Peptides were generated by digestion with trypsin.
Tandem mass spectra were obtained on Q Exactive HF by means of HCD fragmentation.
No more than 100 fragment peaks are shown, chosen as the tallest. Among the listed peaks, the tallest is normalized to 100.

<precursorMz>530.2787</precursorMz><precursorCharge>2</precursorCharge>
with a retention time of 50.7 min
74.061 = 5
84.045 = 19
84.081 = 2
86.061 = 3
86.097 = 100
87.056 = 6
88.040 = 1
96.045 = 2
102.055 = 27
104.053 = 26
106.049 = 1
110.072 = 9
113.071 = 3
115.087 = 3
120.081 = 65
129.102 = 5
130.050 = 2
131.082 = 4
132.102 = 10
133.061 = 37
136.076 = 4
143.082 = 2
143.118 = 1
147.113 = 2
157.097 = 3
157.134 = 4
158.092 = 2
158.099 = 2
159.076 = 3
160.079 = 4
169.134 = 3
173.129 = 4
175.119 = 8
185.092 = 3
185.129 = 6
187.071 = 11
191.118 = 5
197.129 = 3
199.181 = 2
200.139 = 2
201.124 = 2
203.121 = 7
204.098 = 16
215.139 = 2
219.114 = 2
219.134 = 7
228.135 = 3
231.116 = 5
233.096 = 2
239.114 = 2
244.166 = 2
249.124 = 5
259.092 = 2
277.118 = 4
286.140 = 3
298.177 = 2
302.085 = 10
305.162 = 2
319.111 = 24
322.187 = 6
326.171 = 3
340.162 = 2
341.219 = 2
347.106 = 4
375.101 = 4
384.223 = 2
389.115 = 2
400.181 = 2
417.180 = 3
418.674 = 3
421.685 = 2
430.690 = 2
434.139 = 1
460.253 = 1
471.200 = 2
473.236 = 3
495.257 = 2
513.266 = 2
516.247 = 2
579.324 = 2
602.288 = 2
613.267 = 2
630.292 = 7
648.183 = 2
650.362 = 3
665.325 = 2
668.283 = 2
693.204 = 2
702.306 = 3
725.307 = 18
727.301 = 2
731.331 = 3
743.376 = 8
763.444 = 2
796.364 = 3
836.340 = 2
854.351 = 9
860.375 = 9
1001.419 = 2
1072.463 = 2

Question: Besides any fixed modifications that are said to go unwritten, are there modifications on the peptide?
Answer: No reportable modification.

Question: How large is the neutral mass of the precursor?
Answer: Mass (neutral) 1058.543 Da, computed as (m/z − 1.00728) × 2.

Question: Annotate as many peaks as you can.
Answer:
133.061: y1
204.098: y2
231.116: b2
417.180: b4
516.247: b5
630.292: b6
743.376: b7
187.071: y2-NH3
613.267: b6-NH3
203.121: a2
286.140: int(VEG)
341.219: int(NIL)
384.223: int(GVNI)
400.181: int(EGVN)
84.045: immonium E-H2O
86.097: immonium L/I
87.056: immonium N
102.055: immonium E
104.053: immonium M

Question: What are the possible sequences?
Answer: MVEGVNILAN
Confidence in the match: almost certain, 99%
Runners-up: nothing close

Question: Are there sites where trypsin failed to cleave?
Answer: Zero.

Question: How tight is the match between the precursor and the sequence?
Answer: The error is -0.2 ppm, given a calculated m/z of 530.2788.

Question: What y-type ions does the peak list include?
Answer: y1 and y2.